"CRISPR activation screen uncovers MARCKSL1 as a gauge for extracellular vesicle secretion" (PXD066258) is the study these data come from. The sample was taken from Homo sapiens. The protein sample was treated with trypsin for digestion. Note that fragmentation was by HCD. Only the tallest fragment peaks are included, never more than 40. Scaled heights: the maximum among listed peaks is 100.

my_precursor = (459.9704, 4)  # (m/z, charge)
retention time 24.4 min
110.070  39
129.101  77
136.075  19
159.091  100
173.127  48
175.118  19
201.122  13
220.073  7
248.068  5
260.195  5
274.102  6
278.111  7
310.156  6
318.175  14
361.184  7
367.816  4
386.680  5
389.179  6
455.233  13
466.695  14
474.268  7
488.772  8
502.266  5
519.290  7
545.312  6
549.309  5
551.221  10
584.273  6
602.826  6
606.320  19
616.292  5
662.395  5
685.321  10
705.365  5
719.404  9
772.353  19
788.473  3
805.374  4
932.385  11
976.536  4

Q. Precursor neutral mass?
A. The expression (m/z − 1.00728) × 4 evaluates to 1835.852 Da.

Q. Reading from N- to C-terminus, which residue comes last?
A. K (lysine).

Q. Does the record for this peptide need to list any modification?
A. Yes. To be listed: carbamidomethylation on C8.

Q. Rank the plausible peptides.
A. SIKYNIWC(cam)STEHGNK [99%]

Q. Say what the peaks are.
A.
| m/z | ion |
|---|---|
| 110.070 | immonium H |
| 129.101 | y1-H2O |
| 136.075 | immonium Y |
| 159.091 | immonium W |
| 173.127 | a2 |
| 201.122 | b2 |
| 220.073 | int C(cam)S-CO |
| 248.068 | int C(cam)S |
| 278.111 | int YN |
| 318.175 | y3 |
| 386.680 | y7++ |
| 455.233 | y4 |
| 466.695 | y8++ |
| 474.268 | b4-H2O |
| 519.290 | int IKYN |
| 551.221 | y9-NH3++ |
| 584.273 | y5 |
| 606.320 | b5 |
| 685.321 | y6 |
| 719.404 | b6 |
| 772.353 | y7 |
| 932.385 | y8 |

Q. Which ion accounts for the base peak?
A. mz=159.091; ion=immonium W; description=the immonium ion of tryptophan